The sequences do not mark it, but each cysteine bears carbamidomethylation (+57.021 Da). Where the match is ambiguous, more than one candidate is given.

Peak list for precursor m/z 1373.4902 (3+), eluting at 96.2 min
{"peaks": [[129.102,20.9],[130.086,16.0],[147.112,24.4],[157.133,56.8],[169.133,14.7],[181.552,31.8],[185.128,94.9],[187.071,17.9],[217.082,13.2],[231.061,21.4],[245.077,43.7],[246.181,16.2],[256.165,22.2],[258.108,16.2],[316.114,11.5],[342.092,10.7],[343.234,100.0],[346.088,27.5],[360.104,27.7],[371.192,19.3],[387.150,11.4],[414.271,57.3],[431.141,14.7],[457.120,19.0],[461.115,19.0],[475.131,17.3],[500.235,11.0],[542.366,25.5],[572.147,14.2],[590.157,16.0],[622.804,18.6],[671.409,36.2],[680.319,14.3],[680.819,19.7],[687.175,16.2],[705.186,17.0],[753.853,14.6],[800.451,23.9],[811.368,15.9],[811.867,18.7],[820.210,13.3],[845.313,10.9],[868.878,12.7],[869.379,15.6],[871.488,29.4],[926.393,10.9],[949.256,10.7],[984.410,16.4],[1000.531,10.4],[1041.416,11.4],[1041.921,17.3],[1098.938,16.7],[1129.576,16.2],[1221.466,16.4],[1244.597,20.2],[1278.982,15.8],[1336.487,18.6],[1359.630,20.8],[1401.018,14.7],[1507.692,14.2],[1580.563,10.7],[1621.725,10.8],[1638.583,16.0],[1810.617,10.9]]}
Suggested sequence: LAADEDDDDDDEEDDDEDDDDDDFDDEEAEEKAPVK (firm)
PTMs: none; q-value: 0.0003; Source protein: Nucleophosmin (NPM1, P06748); Protein positions: 158-193; Protein's organism: Homo sapiens; Observed mass: 4117.449 Da
Assigned peaks:
y1-H2O	129.102
y1-NH3	130.086
y1	147.112
a2	157.133
b2	185.128
int. AD	187.071
int. DE-CO	217.082
int. DD	231.061
int. DE	245.077
y2	246.181
b3	256.165
int. AAD	258.108
int. ADE	316.114
int. DED-H2O	342.092
y3	343.234
int. DDD	346.088
int. DED	360.104
b4	371.192
int. AADE	387.150
y4	414.271
int. ADED	431.141
int. DDDD	461.115
int. DEDD	475.131
b5	500.235
y5	542.366
y11^2+	622.804
y6	671.409
y12^2+	680.319
y12^2+ isotope	680.819
y13^2+	753.853
y7	800.451
y14^2+	811.368
y14^2+ isotope	811.867
b8	845.313
y15^2+	868.878
y15^2+ isotope	869.379
y8	871.488
y16^2+	926.393
y9	1000.531
y18^2+	1041.416
y18^2+ isotope	1041.921
y19^2+	1098.938
y10	1129.576
y11	1244.597
y12	1359.630
y14	1621.725

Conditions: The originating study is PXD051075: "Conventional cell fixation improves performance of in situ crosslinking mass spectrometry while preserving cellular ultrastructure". The study's record names Escherichia coli and Homo sapiens. Sample conditions: strain: A549; material: cells; treatment: 4% formaldehyde fixation; dose: 1 mM labeling reagent; time: 30 min labeling; medium: Ham's F-12K with 10% FBS. Digest: trypsin. MS instrument: Orbitrap Eclipse | fragmentation: HCD.